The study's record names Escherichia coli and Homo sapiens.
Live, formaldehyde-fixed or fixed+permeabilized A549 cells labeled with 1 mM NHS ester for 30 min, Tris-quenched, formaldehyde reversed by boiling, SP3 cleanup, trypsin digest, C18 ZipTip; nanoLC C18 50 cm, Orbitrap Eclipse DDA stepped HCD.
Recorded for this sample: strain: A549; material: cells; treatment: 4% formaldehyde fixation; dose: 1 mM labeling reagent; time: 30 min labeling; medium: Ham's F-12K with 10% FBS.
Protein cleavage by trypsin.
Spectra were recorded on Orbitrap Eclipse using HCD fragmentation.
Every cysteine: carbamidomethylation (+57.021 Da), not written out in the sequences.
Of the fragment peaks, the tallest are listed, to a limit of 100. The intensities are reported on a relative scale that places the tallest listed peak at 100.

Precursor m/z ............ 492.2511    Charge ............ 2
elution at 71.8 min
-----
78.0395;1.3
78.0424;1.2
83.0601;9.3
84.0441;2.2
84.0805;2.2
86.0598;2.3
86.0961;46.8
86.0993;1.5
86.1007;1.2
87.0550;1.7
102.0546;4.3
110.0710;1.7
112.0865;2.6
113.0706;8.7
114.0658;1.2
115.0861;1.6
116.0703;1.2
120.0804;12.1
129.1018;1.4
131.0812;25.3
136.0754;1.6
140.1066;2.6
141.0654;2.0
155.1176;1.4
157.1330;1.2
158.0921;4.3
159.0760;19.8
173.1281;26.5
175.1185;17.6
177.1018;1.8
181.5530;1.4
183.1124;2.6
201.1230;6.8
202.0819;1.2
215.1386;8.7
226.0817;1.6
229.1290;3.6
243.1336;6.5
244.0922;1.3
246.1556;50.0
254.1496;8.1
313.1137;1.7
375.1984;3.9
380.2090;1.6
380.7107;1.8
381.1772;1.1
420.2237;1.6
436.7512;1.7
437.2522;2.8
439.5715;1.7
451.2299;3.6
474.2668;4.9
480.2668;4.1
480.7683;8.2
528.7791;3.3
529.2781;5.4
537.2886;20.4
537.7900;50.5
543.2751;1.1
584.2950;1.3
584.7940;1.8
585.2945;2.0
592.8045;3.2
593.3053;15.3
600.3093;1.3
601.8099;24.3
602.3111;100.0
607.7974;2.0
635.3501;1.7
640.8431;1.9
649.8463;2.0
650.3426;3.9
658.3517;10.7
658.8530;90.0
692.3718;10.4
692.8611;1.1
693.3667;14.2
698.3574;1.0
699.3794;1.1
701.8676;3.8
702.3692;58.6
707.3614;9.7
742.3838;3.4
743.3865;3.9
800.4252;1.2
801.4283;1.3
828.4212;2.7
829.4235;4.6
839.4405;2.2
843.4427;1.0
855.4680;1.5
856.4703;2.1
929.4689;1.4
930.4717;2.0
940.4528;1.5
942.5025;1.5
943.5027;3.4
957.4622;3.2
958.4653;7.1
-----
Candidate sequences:
* SGFGK[Propionyl]FER - 40%
Peak identities: 84.0441 (imm(E-H2O)), 102.0546 (imm(E)), 112.0865 (imm(R-NH3)), 120.0804 (imm(F)), 158.0921 (y1-NH3), 175.1185 (y1), 420.2237 (y6++), 451.2299 (y3), 635.3501 (y4), 692.3718 (y5), 839.4405 (y6)